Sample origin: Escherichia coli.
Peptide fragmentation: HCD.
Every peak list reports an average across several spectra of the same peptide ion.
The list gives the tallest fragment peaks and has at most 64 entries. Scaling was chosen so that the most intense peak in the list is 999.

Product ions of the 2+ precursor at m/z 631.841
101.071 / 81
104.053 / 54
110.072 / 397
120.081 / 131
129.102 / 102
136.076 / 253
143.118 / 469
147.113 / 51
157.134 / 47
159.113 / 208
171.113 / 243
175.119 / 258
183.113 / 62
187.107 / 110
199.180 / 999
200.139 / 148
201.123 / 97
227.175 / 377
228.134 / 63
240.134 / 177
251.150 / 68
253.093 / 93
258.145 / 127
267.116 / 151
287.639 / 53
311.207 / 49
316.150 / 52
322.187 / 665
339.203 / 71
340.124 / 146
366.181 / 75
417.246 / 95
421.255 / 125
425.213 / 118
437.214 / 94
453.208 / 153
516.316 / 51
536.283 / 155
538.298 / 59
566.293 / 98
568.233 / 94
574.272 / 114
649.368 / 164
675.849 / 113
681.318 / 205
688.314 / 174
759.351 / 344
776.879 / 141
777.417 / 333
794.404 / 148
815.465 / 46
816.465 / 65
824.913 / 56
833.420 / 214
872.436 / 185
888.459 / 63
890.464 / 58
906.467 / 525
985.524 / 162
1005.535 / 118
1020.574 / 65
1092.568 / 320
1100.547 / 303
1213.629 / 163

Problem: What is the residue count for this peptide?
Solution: Peptide length = 11 residues.

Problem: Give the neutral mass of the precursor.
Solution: 1261.667 Da, obtained as 2 × (m/z − 1.00728).

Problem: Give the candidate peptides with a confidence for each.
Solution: GISVD(me)QLDFVR
Posterior probability: 99%

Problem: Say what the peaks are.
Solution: immonium Q = 101.07, immonium F = 120.08, a2 = 143.12, b2 = 171.11, y1 = 175.12, b3-H2O = 240.13, b3 = 258.15, SVD(me) internal = 316.15, b4-H2O = 339.20, y3 = 421.26, y4 = 536.28, y5 = 649.37, y7-H2O = 888.46, y7 = 906.47, y8 = 1005.54, y9 = 1092.57

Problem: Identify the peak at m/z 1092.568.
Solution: m/z 1092.568 is labelled y9, which refers to the last 9 residues (SVDQLDFVR), charge 1+.

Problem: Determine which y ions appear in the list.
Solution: y1, y3, y4, y5, y7, y8 and y9.

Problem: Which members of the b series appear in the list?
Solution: b2 and b3.